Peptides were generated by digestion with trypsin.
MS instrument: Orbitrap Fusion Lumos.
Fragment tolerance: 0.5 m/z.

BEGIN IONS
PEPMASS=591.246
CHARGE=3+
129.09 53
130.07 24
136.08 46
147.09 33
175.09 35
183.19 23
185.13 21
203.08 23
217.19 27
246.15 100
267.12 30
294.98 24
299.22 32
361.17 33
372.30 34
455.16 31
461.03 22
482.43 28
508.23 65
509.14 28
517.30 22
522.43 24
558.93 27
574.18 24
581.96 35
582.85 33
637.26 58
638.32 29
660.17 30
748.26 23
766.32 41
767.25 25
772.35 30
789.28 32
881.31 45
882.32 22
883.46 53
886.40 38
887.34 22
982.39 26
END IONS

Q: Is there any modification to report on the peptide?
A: Yes, it bears oxidation on M13.

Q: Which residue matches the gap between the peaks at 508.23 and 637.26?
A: A residue mass of 129.04, that of glutamate (E), matches the observed gap of 129.03.

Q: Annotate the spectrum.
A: y1 = 175.09 | y2 = 246.15 | y3 = 361.17 | y4 = 508.23 | y5 = 637.26 | b2 = 129.09 | b4 = 372.30 | immonium Y = 136.08 | y4 M+1 = 509.14 | y5 M+1 = 638.32

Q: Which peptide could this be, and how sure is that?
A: GAGWDGGHHYPEM(ox)DAR
Posterior probability: 98%

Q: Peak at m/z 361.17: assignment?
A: Peak at m/z 361.17, assigned y3: the last 3 residues (DAR), charge 1+.

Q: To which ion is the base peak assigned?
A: mz=246.15; ion=y2; description=the last 2 residues (AR), charge 1+

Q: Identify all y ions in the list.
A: y1, y2, y3, y4 and y5.